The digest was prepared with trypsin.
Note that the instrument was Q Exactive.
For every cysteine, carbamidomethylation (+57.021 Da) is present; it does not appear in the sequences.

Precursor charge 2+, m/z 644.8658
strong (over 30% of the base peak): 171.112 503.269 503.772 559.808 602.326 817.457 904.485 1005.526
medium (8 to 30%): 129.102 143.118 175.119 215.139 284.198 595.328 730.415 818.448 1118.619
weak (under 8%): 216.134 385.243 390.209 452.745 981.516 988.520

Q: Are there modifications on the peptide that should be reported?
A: No modification to report.

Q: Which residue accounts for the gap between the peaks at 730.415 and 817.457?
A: With a residue mass of 87.032, serine (S) matches the gap of 87.042.

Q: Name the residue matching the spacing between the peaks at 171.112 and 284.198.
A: The separation is 113.086, consistent with leucine or isoleucine (L/I) at residue mass 113.084.

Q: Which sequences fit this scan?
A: VAITSSKPQTTR
Confidence: 0.99

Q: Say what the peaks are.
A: a2 143.118, b2 171.112, y1 175.119, internal-IT 215.139, internal-SK 216.134, b3 284.198, b4 385.243, y8^2+ 452.745, y9^2+ 503.269, y9^2+ isotope 503.772, y10^2+ 559.808, y11^2+ 595.328, y5 602.326, y6 730.415, y7 817.457, y8 904.485, y9-17 988.520, y9 1005.526, y10 1118.619

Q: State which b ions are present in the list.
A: b2, b3 and b4.

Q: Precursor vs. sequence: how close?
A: Theoretical m/z 644.8646; mass error +1.8 ppm.

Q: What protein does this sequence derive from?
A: GTPase Era (era, A0A9R0P2P6), residues 31 to 42.